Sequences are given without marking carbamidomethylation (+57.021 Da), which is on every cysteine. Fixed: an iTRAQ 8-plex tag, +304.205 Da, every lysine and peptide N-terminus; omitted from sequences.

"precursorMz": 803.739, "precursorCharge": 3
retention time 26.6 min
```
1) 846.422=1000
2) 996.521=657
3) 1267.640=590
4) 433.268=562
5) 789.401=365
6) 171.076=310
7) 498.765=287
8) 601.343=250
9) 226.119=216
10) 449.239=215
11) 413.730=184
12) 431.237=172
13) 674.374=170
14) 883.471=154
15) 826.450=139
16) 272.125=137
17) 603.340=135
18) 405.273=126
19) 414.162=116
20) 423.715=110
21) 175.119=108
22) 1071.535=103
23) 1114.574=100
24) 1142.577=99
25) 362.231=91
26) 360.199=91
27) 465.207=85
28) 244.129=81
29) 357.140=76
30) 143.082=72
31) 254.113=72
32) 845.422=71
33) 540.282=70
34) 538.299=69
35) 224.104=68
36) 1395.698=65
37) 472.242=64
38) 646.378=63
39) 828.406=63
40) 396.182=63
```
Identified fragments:
  175.119 y1
  360.199 y3
  431.237 y4
  601.343 y6
  826.450 y8
  413.730 y8 2+
  883.471 y9
  996.521 y10
  498.765 y10 2+
  1267.640 y13
  1395.698 y15
  362.231 b1
  433.268 b2
  603.340 b4
  674.374 b5
  789.401 b6
  846.422 b7
  1071.535 b10
  1142.577 b11
  540.282 y11-H2O 2+
  828.406 b7-H2O
  405.273 a2
  646.378 a5
  1114.574 a11
  143.082 P(ox)G-CO internal
  171.076 P(ox)G internal
  226.119 PQ internal
  254.113 P(ox)GT-H2O internal
  272.125 P(ox)GT internal
  357.140 P(ox)GAD internal
  414.162 P(ox)GADG internal
Interpretation: GAP(ox)GADGPAGAP(ox)GTP(ox)GPQGIAGQR (0.75)
Measured neutral mass: 2408.195 Da

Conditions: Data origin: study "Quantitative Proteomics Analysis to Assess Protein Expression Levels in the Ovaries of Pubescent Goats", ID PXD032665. Derived from Capra hircus. Proteolysis: trypsin. Which instrument? Q Exactive HF.